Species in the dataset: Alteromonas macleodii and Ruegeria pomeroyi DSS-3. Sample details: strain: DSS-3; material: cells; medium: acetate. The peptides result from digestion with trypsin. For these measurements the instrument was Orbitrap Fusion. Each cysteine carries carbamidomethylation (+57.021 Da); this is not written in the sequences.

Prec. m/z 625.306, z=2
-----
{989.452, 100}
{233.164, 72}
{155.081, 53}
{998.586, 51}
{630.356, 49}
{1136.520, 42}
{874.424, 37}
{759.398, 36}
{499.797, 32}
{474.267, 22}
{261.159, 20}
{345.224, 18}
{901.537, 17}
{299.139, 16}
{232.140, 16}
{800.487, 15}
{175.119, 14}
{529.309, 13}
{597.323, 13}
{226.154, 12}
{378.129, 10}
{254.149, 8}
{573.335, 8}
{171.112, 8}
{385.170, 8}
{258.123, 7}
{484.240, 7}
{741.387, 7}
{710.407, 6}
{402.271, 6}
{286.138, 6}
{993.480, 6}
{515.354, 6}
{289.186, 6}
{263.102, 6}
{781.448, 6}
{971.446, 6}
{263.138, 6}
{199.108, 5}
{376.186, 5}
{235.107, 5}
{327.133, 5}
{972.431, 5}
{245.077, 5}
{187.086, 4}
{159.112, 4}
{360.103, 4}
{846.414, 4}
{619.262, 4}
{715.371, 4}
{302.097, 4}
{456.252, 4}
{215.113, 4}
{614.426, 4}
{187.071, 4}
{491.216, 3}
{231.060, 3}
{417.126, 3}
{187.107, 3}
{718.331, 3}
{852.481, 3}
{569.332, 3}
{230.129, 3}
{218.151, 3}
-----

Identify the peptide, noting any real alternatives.
IFDDEGVEIGR (0.99)

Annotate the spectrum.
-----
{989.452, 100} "y9"
{233.164, 72} "a2"
{155.081, 53} "?"
{998.586, 51} "?"
{630.356, 49} "y6"
{1136.520, 42} "y10"
{874.424, 37} "y8"
{759.398, 36} "y7"
{499.797, 32} "?"
{474.267, 22} "y4"
{261.159, 20} "b2"
{345.224, 18} "y3"
{901.537, 17} "?"
{299.139, 16} "?"
{232.140, 16} "y2"
{800.487, 15} "?"
{175.119, 14} "y1"
{529.309, 13} "?"
{597.323, 13} "?"
{226.154, 12} "?"
{378.129, 10} "internal-FDD"
{254.149, 8} "?"
{573.335, 8} "y5"
{171.112, 8} "internal-IG"
{385.170, 8} "?"
{258.123, 7} "?"
{484.240, 7} "?"
{741.387, 7} "y7-H2O"
{710.407, 6} "?"
{402.271, 6} "?"
{286.138, 6} "internal-EGV"
{993.480, 6} "?"
{515.354, 6} "?"
{289.186, 6} "?"
{263.102, 6} "internal-FD"
{781.448, 6} "?"
{971.446, 6} "y9-H2O"
{263.138, 6} "?"
{199.108, 5} "?"
{376.186, 5} "b3"
{235.107, 5} "internal-FD-CO"
{327.133, 5} "?"
{972.431, 5} "y9-NH3"
{245.077, 5} "internal-DE"
{187.086, 4} "?"
{159.112, 4} "?"
{360.103, 4} "internal-DDE"
{846.414, 4} "?"
{619.262, 4} "?"
{715.371, 4} "?"
{302.097, 4} "internal-DEG"
{456.252, 4} "y4-H2O"
{215.113, 4} "y2-NH3"
{614.426, 4} "?"
{187.071, 4} "internal-EG"
{491.216, 3} "b4"
{231.060, 3} "internal-DD"
{417.126, 3} "internal-DDEG"
{187.107, 3} "?"
{718.331, 3} "?"
{852.481, 3} "?"
{569.332, 3} "?"
{230.129, 3} "?"
{218.151, 3} "?"
-----

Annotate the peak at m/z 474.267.
m/z 474.267 is assigned as y4, that is, the last 4 residues (EIGR), charge 1+.